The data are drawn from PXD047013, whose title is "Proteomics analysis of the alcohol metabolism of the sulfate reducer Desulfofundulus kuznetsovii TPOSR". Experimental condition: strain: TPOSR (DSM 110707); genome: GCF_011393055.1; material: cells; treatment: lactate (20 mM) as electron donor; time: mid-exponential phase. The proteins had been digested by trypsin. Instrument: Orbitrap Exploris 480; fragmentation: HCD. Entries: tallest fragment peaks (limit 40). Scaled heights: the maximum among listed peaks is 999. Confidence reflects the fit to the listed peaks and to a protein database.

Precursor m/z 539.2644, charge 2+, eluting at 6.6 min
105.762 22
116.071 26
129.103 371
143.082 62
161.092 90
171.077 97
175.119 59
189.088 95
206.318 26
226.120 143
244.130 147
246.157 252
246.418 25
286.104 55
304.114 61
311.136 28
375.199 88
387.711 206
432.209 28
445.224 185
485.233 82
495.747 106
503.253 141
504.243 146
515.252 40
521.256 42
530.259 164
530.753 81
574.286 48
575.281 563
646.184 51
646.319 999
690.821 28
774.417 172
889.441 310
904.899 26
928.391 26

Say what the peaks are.
175.119 = y1 +R, 246.157 = y2 +A, 375.199 = y3 +E, 504.243 = y4 +E, 575.281 = y5 +A, 646.319 = y6 +A, 774.417 = y7 +K, 387.711 = y7++, 889.441 = y8 +D, 445.224 = y8++, 495.747 = y9++ +T, 189.088 = b2 +ST, 304.114 = b3 +D, 432.209 = b4 +K, 503.253 = b5 +A, 574.286 = b6 +A, 171.077 = b2-H2O, 286.104 = b3-H2O, 485.233 = b5-H2O, 161.092 = a2, 530.259 = parent-H2O++, 530.753 = parent-NH3++, 143.082 = internal-AA, 244.130 = internal-DK

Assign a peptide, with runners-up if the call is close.
STDKAAEEAR (firm, 99%)

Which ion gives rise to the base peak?
Assignment for m/z 646.319: y6, i.e. the last 6 residues (AAEEAR), charge 1+.

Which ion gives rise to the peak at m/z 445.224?
The m/z 445.224 peak is y8++, meaning the last 8 residues (DKAAEEAR), charge 2+.

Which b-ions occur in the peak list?
b2, b3, b4, b5 and b6.